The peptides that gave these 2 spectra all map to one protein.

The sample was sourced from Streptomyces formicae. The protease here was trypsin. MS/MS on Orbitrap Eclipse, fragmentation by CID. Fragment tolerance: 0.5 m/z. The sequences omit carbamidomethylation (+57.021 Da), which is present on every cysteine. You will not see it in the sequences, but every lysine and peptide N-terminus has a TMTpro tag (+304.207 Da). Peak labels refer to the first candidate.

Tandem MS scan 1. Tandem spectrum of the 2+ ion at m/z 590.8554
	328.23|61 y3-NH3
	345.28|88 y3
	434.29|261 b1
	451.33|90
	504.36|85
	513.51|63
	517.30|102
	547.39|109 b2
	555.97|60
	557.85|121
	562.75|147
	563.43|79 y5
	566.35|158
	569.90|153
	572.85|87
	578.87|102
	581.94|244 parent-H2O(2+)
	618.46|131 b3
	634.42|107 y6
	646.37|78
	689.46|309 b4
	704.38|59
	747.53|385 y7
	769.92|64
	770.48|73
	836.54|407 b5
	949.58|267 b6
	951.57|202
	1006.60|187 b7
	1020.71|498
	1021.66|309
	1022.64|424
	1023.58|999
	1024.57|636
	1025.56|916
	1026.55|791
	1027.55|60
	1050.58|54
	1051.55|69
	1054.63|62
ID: ELAAFLGR
Assignment confidence: secure

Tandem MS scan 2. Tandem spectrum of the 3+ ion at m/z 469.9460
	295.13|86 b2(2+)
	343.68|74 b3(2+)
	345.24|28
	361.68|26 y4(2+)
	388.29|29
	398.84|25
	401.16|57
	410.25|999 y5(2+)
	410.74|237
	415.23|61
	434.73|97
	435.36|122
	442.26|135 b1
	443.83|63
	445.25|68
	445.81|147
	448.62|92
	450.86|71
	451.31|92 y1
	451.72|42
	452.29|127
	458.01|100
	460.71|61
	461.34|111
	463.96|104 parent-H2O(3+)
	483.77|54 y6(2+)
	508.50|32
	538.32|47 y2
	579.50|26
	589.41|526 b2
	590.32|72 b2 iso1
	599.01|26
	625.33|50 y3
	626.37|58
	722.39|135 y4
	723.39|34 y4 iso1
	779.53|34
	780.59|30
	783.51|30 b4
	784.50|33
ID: HFPPSSK
Assignment confidence: secure

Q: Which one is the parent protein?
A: Peptidase, M13 family (PepO) (KY5_7856, A0A291QN07).

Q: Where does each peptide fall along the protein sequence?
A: ELAAFLGR (117-124), HFPPSSK (346-352).

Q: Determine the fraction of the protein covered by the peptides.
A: Coverage by residue: 15 of 655 (2%).